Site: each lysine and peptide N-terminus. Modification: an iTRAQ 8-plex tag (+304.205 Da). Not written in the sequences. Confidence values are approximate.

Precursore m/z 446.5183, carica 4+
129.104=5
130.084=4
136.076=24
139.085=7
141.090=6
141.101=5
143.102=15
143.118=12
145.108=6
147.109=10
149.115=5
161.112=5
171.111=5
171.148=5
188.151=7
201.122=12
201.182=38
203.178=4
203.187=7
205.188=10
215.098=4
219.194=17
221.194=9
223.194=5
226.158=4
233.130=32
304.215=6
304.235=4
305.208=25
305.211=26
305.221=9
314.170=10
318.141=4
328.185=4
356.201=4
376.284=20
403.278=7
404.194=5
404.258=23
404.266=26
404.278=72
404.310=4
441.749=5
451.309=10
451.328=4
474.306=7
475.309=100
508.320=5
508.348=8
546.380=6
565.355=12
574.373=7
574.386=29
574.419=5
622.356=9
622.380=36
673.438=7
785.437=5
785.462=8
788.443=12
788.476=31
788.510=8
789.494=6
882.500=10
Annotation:
mz,ion
475.309,b_2
404.278,b_1
622.380,y_4
788.476,b_5
574.386,b_3
305.211,tag ion
136.076,Imm-Y
376.284,a_1
565.355,y_3
143.118,int. AV-CO
314.170,int. VVD
882.500,y_6
451.309,y_1
508.348,y_2
673.438,b_4
546.380,a_3
171.111,int. AV
441.749,y_6^2
785.437,y_5
226.158,y_1^2
318.141,int. PYG
328.185,int. VDL
215.098,int. VD
Potential peptides:
- VAVVDLPYGGGK (confidence 99%)
Theoretical neutral mass: 1782.0501 Da
Precursor mass error: -3.4 ppm
Explained intensity: 53%
Bonds covered: 11 of 11
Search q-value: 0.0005
Protein's organism: Thermococcus eurythermalis
Observed mass: 1782.044 Da
Residues the ladder does not order: none

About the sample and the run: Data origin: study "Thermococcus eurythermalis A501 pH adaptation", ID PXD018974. Sample species: Thermococcus eurythermalis. Recorded for this sample: strain: A501; material: cells; medium: Thermococcales rich medium; time: mid-exponential phase; mixed conditions: pH 4, pH 7 (control), pH 9; genome: CP008887-CP008888. Digestion was done with trypsin. Spectra from TripleTOF 5600.